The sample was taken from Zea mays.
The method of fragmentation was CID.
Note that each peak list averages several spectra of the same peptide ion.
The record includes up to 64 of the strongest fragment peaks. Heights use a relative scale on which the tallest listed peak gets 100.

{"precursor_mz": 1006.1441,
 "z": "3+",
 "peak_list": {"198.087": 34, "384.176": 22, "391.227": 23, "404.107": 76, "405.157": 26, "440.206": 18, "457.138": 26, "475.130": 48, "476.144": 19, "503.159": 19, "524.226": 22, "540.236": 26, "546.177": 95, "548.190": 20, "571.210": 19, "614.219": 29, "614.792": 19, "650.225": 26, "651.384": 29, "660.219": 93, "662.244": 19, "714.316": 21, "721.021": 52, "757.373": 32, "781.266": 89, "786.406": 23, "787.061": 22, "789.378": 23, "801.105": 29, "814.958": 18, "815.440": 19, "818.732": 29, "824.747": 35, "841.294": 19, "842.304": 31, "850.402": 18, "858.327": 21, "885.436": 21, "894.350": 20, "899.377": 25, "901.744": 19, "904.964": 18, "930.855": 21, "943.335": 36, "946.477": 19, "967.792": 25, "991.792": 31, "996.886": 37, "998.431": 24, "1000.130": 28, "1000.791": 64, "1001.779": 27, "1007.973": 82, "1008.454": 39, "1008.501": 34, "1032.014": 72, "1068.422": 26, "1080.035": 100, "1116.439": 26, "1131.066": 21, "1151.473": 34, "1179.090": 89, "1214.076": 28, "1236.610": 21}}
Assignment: [Acetyl]-MDDAANPTPPPSTSAASAAAAAAQHQQLQR
Assignment confidence: uncertain, 60%
Other contenders: nothing close
Labelled peaks:
- 1008.501: y8
- 1080.035: y22++
- 1179.090: y24++
- 404.107: b3
- 546.177: b5
- 660.219: b6
- 858.327: b8
- 457.138: b4-H2O
- 841.294: b8-NH3
- 1000.130: precursor-H2O+++
- 384.176: internal ANPT